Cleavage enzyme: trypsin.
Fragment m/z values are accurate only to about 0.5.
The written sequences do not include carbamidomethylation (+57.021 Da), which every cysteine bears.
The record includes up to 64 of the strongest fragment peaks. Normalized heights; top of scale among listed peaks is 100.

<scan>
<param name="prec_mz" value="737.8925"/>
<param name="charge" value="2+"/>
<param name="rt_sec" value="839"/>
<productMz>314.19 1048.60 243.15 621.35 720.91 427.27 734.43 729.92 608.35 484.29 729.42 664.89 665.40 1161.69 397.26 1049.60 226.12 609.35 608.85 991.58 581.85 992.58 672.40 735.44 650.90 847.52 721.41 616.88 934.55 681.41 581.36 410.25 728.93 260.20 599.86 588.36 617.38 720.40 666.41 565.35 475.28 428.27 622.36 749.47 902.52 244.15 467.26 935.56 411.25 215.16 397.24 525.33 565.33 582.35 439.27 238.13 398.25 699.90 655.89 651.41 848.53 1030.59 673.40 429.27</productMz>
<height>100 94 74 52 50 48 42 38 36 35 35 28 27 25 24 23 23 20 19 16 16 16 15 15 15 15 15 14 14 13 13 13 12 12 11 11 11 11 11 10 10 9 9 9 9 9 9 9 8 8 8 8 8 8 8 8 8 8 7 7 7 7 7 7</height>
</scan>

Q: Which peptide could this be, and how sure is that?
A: NQALGGSLLHSHIQ (confident)

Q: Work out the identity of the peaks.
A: 215.16 a2+, 226.12 b2-NH3+, 243.15 b2+, 260.20 y2+, 314.19 b3+, 397.26 y3+, 398.25 y3+ isotope, 410.25 b4-NH3+, 427.27 b4+, 428.27 b4+ isotope, 467.26 b5-NH3+ or y4-NH3+, 484.29 y4+ or b5+, 581.36 y11++, 608.35 b12++, 616.88 y12++, 621.35 y5+, 622.36 y5+ isotope, 655.89 b13-H2O++, 664.89 b13++, 728.93 p-H2O++, 734.43 y6+, 735.44 y6+ isotope, 847.52 y7+, 848.53 y7+ isotope, 934.55 y8+, 935.56 y8+ isotope, 991.58 y9+ or b10+, 1030.59 y10-H2O+, 1048.60 y10+, 1049.60 y10+ isotope, 1161.69 y11+

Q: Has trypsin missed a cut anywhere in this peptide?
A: There are none.

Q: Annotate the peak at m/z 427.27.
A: The peak at m/z 427.27 comes from b4+, that is, the first 4 residues (NQAL), charge 1+.

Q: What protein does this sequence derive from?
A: Dolichyl-phosphate-mannose--protein mannosyltransferase 2 (PMT2, P31382), residues 353 to 366.